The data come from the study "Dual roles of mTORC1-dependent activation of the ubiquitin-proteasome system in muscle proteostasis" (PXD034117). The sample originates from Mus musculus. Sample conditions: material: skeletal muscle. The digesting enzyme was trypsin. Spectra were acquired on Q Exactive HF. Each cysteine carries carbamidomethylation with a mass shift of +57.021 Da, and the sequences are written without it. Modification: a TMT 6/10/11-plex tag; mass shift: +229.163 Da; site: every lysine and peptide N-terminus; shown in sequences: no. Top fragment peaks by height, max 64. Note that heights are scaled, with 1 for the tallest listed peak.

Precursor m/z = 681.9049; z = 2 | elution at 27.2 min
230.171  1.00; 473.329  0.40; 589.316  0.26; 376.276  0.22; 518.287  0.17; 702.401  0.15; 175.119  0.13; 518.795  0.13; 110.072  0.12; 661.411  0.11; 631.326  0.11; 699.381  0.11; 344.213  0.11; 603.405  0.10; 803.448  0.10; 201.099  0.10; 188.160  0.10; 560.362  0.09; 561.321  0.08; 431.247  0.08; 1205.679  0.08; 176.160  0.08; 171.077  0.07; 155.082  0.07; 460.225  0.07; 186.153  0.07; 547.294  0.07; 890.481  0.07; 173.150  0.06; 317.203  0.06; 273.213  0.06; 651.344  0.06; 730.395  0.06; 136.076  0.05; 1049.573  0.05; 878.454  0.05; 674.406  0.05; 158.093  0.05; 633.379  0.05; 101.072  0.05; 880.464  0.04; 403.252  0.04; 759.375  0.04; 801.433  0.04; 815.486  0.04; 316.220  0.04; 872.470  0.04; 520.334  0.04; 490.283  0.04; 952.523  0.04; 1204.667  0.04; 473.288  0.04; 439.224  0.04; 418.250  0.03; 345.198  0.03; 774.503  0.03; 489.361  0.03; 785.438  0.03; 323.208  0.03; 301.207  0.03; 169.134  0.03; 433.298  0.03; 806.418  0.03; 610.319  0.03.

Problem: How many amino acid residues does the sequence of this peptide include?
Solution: A total of 9 residues.

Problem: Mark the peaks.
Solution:
  376.276 y1
  473.329 y2
  560.362 y3
  661.411 y4
  344.213 b1
  431.247 b2
  589.316 b4
  702.401 b5
  803.448 b6
  890.481 b7
  785.438 b6-H2O
  872.470 b7-H2O
  316.220 a1
  403.252 a2
  490.283 a3
  561.321 a4
  674.406 a5
  230.171 intact tag

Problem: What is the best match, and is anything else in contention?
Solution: NSSAITSPK, 99%

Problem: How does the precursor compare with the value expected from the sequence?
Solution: The calculated m/z comes out at 681.9033, for an error of +2.4 ppm.

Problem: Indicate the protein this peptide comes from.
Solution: Calcium/calmodulin-dependent protein kinase type II subunit beta (Camk2b, P28652), residues 361 to 369.